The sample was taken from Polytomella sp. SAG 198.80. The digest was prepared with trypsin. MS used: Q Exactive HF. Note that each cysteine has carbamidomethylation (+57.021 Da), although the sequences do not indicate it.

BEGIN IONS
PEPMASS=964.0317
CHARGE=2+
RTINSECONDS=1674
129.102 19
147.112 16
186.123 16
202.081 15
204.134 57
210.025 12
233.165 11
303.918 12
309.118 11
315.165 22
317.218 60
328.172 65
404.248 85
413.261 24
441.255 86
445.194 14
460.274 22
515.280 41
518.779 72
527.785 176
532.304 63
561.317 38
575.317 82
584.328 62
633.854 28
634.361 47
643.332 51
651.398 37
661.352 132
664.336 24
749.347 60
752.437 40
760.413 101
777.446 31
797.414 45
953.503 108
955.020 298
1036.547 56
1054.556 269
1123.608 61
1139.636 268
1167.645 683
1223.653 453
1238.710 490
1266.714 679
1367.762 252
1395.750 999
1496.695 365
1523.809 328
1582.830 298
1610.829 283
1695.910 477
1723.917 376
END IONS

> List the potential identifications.
GNRIPLTSNTIVEQSLGK [confident, 99%]

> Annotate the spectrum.
129.102 y_1-H2O; 147.112 y_1; 186.123 y_2-H2O; 202.081 int SN; 204.134 y_2; 317.218 y_3; 328.172 b_3; 404.248 y_4; 413.261 a_4; 441.255 b_4; 515.280 y_5-NH3; 518.779 b_10-H2O++; 527.785 b_10++; 532.304 y_5; 575.317 b_11-H2O++; 584.328 b_11++; 633.854 b_12++; 634.361 b_6-NH3; 643.332 y_6-H2O; 651.398 b_6; 661.352 y_6; 752.437 b_7; 760.413 y_7; 797.414 b_15-NH3++; 953.503 b_9; 955.020 precursor-H2O++; 1036.547 b_10-H2O; 1054.556 b_10; 1167.645 b_11; 1238.710 a_12; 1266.714 b_12; 1367.762 a_13; 1395.750 b_13; 1523.809 b_14; 1610.829 b_15; 1723.917 b_16

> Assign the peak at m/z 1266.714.
The ion at m/z 1266.714 is b_12, corresponding to the first 12 residues (GNRIPLTSNTIV), charge 1+.